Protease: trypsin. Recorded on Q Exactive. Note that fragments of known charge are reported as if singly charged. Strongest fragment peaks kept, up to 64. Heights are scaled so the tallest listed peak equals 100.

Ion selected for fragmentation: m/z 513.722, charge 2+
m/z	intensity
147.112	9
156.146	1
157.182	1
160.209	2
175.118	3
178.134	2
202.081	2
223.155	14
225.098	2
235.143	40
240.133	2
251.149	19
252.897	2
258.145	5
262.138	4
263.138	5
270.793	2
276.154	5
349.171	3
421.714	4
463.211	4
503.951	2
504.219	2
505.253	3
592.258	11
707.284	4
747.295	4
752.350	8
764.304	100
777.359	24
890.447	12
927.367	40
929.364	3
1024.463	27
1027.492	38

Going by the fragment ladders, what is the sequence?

For the precursor at m/z 513.722 in charge state 2+, the neutral mass is 1025.429 Da.

Starting from water plus a proton (19.018), the y series reads from the C-terminus:
y1 147.112: +128.094 = K
y2 262.138: +115.026 = D
y3 349.171: +87.033 = S
y4 463.211: +114.040 = N
y5 592.258: +129.047 = E
y6 707.284: +115.026 = D
y7 764.304: +57.020 = G
y8 927.367: +163.063 = Y
The last y ion falls 99.07 short of MH+, which corresponds to V

The peptide assignment is VYGDENSDK, for which the calculated mass is 1025.430 Da.

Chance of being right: 99%
Assigned peaks:
- 764.304: y7
- 235.143: a2
- 927.367: y8
- 592.258: y5
- 147.112: y1
- 263.138: b2
- 463.211: y4
- 707.284: y6
- 262.138: y2
- 747.295: b7-H2O
- 349.171: y3
- 202.081: int(NS)